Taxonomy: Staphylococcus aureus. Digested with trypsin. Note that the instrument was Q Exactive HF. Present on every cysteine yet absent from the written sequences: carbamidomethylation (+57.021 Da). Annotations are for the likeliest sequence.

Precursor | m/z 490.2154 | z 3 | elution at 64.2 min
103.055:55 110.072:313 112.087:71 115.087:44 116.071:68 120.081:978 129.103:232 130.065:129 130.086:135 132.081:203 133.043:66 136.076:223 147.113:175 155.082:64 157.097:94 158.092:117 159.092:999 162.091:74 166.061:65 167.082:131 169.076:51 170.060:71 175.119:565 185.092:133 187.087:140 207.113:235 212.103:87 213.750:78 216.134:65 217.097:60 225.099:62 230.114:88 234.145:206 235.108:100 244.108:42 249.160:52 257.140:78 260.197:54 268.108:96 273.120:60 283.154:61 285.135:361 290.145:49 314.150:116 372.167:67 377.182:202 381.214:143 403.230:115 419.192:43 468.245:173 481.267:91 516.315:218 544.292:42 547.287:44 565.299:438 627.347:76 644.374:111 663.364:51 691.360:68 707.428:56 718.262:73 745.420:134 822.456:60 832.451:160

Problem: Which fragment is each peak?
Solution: 147.113 y1 +K, 234.145 y2 +S, 381.214 y3 +F, 468.245 y4 +S, 565.299 y5 +P, 283.154 y5 2+, 285.135 b2 +FH, 372.167 b3 +S, 718.262 b6 +ECG, 129.103 y1-H2O, 130.086 y1-NH3, 216.134 y2-H2O, 547.287 y5-H2O, 257.140 a2, 157.097 internal PS-CO, 167.082 internal PS-H2O, 185.092 internal PS, 207.113 internal SF-CO, 217.097 internal SF-H2O, 225.099 internal HS, 235.108 internal SF, 244.108 internal GW, 419.192 internal PSFS, 110.072 H immonium, 120.081 F immonium, 133.043 C(cam) immonium, 159.092 W immonium

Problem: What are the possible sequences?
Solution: FHSECGWPSFSK (99%)

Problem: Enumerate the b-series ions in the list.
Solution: b2, b3 and b6.

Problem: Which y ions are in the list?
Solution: y1, y2, y3, y4 and y5.

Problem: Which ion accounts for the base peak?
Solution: The peak at m/z 159.092 is W immonium: the immonium ion of tryptophan.